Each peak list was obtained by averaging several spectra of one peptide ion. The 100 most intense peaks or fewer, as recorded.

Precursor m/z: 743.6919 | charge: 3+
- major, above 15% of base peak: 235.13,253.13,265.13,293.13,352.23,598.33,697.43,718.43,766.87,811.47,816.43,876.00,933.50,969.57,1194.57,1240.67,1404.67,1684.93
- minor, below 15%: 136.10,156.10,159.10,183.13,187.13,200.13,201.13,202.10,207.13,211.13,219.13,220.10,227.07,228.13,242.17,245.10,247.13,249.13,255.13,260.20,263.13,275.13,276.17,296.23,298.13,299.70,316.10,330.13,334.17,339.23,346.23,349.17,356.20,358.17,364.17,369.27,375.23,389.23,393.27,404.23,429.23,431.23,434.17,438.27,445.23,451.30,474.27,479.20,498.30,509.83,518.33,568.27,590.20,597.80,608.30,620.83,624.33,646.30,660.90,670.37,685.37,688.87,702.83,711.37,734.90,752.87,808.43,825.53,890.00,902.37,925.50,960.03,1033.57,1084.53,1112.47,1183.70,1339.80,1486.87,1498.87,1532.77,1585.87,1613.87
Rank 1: YEADEWDREPLQVFVVPH
Confidence: 0.99
Modified residues: none; Chemical formula: C103H145N25O31; Calculated monoisotopic mass: 2228.0538 Da; Bond coverage: 16 of 17; Organism: Rattus norvegicus
Peak annotations:
* 253.13 = y2
* 293.13 = b2
* 265.13 = a2
* 598.33 = y5
* 1194.57 = b9
* 1404.67 = b11
* 766.87 = b12 2+
* 235.13 = y2-H2O
* 697.43 = y6
* 811.47 = y13 2+
* 933.50 = y15 2+
* 816.43 = b13 2+
* 876.00 = y14 2+
* 718.43 = y12 2+
* 352.23 = y3
* 825.53 = y7
* 702.83 = b11 2+
* 808.43 = y7-NH3
* 960.03 = y16-H2O 2+
* 1033.57 = y17 2+
* 364.17 = b3
* 479.20 = b4
* 646.30 = b10 2+
* 1532.77 = b12
* 451.30 = y4
* 890.00 = b14 2+
* 597.80 = b9 2+
* 156.10 = y1
* 660.90 = y11 2+
* 346.23 = b3-H2O
* 518.33 = y9 2+
* 608.30 = b5
* 590.20 = b5-H2O
* 299.70 = y5 2+
* 159.10 = immonium W

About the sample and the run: organism=Rattus norvegicus. Fragmentation mode: CID. Low-resolution MS/MS; allow 0.5 m/z on fragment masses.